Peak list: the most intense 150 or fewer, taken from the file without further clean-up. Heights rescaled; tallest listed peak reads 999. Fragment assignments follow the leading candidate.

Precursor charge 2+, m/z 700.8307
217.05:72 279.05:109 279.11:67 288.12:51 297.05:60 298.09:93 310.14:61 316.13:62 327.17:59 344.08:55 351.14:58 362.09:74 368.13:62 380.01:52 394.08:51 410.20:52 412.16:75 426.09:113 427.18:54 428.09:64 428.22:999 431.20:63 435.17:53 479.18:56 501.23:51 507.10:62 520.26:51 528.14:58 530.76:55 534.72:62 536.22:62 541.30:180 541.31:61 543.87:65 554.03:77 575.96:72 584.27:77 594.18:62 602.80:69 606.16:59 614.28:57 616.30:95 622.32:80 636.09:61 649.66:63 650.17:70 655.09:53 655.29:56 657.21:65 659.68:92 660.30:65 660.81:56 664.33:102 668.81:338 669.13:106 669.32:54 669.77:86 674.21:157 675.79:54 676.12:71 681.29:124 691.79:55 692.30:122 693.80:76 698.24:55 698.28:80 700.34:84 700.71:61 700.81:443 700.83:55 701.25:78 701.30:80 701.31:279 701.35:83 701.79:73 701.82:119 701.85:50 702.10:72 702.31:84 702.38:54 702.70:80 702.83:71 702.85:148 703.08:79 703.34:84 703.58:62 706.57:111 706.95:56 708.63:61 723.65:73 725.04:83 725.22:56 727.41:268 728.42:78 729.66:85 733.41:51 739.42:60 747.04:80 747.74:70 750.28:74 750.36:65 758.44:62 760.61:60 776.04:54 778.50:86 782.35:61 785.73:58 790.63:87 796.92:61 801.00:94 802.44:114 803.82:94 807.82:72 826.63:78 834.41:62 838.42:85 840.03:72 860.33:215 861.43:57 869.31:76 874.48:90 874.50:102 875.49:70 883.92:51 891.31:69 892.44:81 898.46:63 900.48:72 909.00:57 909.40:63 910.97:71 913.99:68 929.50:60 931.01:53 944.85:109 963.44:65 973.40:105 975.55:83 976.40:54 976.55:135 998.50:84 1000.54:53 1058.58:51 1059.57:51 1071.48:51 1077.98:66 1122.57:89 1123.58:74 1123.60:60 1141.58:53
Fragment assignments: 428.22 -> y(4); 541.30 -> y(5); 727.41 -> y(7); 874.50 -> y(8); 975.55 -> y(9); 1122.57 -> y(10); 279.05 -> b(2); 426.09 -> b(3); 674.21 -> b(5); 860.33 -> b(7); 973.40 -> b(8); 410.20 -> y(4)-H2O; 622.32 -> y(6)-H2O; 728.42 -> y(7) isotope; 861.43 -> b(7) isotope; 875.49 -> y(8) isotope; 976.40 -> y(9) isotope; 1123.58 -> y(10) isotope
Candidate peptides: {"M[Oxidation]MM[Oxidation]TFSVIPSPK": "uncertain", "MM[Oxidation]M[Oxidation]TFSVIPSPK": "outside chance", "M[Oxidation]M[Oxidation]MTFSVIPSPK": "outside chance"}
Observed mass: 1399.647 Da

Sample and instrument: Material from Euglena gracilis was analysed. Digestion enzyme: trypsin. Fragment m/z values are accurate only to about 0.5.